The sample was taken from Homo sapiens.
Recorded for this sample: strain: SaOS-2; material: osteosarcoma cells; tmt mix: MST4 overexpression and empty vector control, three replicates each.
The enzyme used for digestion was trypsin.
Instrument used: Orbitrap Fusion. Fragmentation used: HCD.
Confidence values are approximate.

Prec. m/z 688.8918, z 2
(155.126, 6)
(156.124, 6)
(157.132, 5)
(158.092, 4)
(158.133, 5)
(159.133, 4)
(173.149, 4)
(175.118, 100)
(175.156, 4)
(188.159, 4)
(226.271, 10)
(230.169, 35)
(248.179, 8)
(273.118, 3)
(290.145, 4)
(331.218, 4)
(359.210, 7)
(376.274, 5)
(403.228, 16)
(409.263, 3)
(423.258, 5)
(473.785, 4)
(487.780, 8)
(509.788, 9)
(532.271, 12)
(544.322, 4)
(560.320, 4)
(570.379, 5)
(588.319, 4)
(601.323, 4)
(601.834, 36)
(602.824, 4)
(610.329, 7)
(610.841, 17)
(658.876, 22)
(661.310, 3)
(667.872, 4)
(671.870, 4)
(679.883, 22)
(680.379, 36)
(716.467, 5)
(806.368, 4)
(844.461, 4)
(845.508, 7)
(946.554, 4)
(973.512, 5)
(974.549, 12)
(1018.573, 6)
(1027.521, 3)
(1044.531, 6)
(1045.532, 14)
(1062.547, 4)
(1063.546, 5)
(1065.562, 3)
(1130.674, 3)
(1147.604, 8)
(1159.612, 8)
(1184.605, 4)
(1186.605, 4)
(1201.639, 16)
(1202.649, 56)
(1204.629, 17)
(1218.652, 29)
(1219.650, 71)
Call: (+229.16)-EK(+229.16)EELDR
Estimated confidence: secure, 99%
Mods: a TMT 6/10/11-plex tag on the N-terminus and a TMT 6/10/11-plex tag on K2
Molecular formula: C53[13C]8H103N13[15N]2O20
Mass error: -1.6 ppm
Explained intensity: 52%
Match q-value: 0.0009
Taxon: Homo sapiens
Precursor neutral mass: 1375.769 Da
Stretches of unproven order: none
Identified fragments:
- 158.092: y1-NH3
- 175.118: y1
- 230.169: whole tag
- 273.118: y2-NH3
- 290.145: y2
- 331.218: a1
- 359.210: b1
- 403.228: y3
- 487.780: b4++
- 509.788: y6++
- 532.271: y4
- 544.322: b5++
- 601.834: b6++
- 661.310: y5
- 679.883: precursor-H2O++
- 680.379: precursor-NH3++
- 716.467: b2
- 845.508: b3
- 946.554: a4
- 974.549: b4
- 1018.573: y6
- 1202.649: b6